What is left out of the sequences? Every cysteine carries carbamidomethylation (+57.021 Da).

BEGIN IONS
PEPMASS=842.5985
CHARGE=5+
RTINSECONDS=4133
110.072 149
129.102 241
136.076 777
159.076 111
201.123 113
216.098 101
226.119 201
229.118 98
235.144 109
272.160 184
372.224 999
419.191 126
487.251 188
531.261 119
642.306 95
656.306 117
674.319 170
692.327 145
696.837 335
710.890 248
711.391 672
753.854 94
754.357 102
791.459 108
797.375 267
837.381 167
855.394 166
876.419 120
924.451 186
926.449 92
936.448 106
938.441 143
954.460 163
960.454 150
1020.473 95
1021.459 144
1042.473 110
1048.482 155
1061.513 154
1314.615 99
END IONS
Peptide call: SALM(ox)TTAYVLDNTNAPLHDAADNSLSNPYAHGSGHVDPQK (confidence 90%)
PTMs: oxidation on M4
Formula: C179H274N52O64S
Monoisotopic mass: 4207.9505 Da
Precursor error: +1.3 ppm
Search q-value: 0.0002
Residues the ladder does not order: S1-A2, T5-A7, L10-A15, P16-L25, P28-A30, G32-V36, P38-K40
Assigned peaks:
- imm(H), 110.072
- y(1)-H2O, 129.102
- imm(Y), 136.076
- b(2), 159.076
- internal-SL, 201.123
- internal-NT, 216.098
- internal-PQ, 226.119
- internal-LD, 229.118
- b(3), 272.160
- y(3), 372.224
- b(4), 419.191
- y(4), 487.251
- y(10)^2, 531.261
- b(7)-H2O, 674.319
- b(7), 692.327
- y(13)^2, 696.837
- y(14)^2, 753.854
- y(14)^2+i, 754.357
- y(15)^2, 797.375
- b(8)-H2O, 837.381
- b(8), 855.394
- y(25)^3, 876.419
- y(9), 924.451
- b(9)-H2O, 936.448
- b(9), 954.460
- y(10), 1061.513

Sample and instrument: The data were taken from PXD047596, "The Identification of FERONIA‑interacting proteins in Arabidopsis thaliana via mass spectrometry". Derived from Arabidopsis thaliana. Protease used: trypsin. Tandem mass spectra were obtained on Q Exactive HF-X by means of HCD fragmentation.